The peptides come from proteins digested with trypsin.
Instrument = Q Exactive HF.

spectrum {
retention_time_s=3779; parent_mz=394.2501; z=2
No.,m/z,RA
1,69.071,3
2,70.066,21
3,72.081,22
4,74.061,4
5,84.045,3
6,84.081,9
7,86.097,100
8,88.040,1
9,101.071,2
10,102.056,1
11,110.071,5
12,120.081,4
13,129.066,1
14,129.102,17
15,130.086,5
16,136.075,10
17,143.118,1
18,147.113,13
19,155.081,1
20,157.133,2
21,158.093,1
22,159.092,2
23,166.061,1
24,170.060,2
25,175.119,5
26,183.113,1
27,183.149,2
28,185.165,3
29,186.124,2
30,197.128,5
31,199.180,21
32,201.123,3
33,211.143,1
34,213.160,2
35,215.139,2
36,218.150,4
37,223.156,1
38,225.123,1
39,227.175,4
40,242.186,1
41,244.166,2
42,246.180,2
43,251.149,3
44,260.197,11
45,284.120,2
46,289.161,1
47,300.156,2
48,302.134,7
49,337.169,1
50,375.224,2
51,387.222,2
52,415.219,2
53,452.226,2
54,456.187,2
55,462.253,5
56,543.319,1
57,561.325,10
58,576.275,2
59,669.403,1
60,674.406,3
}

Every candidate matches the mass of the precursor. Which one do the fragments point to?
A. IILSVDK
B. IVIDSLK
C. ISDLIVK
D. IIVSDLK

The answer is D.

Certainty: 98%
Peak identities:
ion	m/z
y(1) +K	147.11
y(2) +L	260.20
y(3) +D	375.22
y(4) +S	462.25
y(5) +V	561.33
y(6) +I	674.41
b(2) +II	227.18
y(1)-H2O	129.10
y(1)-NH3	130.09
y(2)-H2O	242.19
y(5)-H2O	543.32
a(2)	199.18
internal IV-CO	185.17
internal IV	213.16
internal VSD	302.13
internal IVSD	415.22
imm V	72.08
imm K-NH3	84.08
imm L/I	86.10
imm D	88.04